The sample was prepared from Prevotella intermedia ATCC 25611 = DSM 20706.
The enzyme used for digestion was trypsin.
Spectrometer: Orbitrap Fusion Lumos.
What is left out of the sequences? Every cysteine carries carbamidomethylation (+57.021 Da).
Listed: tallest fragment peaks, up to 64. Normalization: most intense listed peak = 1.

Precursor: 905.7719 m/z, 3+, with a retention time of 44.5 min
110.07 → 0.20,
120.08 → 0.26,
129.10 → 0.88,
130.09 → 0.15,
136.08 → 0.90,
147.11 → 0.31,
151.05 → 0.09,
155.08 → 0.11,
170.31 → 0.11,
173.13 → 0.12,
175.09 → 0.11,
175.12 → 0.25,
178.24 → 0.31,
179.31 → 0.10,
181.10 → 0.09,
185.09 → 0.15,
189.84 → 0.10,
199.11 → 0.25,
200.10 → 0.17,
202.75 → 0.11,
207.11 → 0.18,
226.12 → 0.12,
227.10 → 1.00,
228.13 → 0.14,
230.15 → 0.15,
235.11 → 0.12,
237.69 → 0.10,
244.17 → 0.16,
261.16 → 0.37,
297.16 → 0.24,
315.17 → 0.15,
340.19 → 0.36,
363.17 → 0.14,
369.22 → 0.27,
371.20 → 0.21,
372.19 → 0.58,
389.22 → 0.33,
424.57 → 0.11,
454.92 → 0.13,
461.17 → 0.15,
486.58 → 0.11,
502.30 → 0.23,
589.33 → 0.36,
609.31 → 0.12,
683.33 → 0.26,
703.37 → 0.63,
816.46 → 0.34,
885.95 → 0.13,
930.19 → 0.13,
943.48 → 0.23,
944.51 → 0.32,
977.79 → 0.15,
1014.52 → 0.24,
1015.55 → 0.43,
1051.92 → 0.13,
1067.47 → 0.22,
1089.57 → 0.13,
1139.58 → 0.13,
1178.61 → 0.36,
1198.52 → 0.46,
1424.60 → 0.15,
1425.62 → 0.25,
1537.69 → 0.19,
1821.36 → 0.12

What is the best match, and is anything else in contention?
TKFPSM(+15.99)EETMPEIYAQLNSIQNK [0.95]

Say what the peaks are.
immonium F = 120.08; y1-H2O = 129.10; y1-NH3 = 130.09; immonium Y = 136.08; y1 = 147.11; PS internal = 185.09; PE-CO internal = 199.11; AQ internal = 200.10; YA-CO internal = 207.11; PE internal = 227.10; LN internal = 228.13; b2 = 230.15; YA internal = 235.11; y2 = 261.16; LNS-H2O internal = 297.16; LNS internal = 315.17; PEI internal = 340.19; YAQ internal = 363.17; y3-H2O = 371.20; y3-NH3 = 372.19; y3 = 389.22; PSM(+15.99)E internal = 461.17; y4 = 502.30; y5 = 589.33; y6 = 703.37; y7 = 816.46; y8 = 944.51; y9 = 1015.55; b9 = 1067.47; y10 = 1178.61; b10 = 1198.52; b12 = 1424.60; b13 = 1537.69

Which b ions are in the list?
b2, b9, b10, b12 and b13.

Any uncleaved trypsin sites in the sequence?
Yes; the enzyme missed 1, after K2.

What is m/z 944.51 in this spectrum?
m/z 944.51: y8, the last 8 residues (QLNSIQNK), charge 1+.